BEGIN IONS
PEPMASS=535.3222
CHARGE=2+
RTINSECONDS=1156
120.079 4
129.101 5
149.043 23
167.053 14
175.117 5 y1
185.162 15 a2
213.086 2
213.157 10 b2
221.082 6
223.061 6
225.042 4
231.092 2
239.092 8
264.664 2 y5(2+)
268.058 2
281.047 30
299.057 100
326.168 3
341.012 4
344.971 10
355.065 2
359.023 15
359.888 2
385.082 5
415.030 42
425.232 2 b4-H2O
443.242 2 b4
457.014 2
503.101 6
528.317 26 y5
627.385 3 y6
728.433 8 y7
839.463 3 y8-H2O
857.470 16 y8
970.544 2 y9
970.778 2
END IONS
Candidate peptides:
- VLETVPGAKR (prob. 99%)
Modifications: none; Chemical formula: C47H84N14O14; Theoretical neutral mass: 1068.6291 Da; Precursor mass error: +0.7 ppm; Intensity explained: 24%; Backbone bonds with an ion: 6 of 9; Stretches of unproven order: P6-K9

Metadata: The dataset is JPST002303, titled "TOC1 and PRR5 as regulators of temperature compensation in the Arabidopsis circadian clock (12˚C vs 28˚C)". The sample was taken from Arabidopsis thaliana. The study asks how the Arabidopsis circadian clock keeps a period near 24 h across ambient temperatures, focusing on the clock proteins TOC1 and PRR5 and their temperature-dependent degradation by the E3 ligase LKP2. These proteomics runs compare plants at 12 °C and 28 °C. Digestion was done with trypsin. Instrument: Orbitrap Exploris 480, HCD.